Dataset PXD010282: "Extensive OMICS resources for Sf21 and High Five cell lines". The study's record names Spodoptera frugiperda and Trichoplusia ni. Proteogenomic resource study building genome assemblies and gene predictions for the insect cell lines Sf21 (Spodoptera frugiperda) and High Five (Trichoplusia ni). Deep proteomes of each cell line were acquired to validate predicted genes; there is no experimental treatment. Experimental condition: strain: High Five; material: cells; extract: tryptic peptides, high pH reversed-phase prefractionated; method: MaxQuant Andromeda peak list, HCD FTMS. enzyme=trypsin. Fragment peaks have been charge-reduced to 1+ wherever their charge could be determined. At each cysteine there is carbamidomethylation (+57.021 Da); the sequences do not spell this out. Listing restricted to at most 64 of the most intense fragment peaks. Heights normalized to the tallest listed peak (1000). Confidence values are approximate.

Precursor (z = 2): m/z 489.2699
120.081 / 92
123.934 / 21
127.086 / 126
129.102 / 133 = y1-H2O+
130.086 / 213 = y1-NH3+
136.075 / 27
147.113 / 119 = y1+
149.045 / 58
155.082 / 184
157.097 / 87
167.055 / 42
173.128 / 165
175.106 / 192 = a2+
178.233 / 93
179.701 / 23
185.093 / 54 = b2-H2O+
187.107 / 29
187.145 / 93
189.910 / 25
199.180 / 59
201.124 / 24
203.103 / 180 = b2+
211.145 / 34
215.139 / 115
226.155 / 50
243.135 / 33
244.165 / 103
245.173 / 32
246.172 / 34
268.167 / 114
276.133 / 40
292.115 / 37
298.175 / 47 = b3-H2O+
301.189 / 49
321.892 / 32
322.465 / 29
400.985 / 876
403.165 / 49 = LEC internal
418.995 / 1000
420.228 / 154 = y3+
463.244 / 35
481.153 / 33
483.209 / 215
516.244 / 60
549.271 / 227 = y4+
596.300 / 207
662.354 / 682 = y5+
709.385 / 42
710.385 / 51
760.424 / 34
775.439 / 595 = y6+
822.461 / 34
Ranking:
- TTILECLK	near certain, 99%
Mass error: -1.1 ppm; Bonds covered: 5 of 7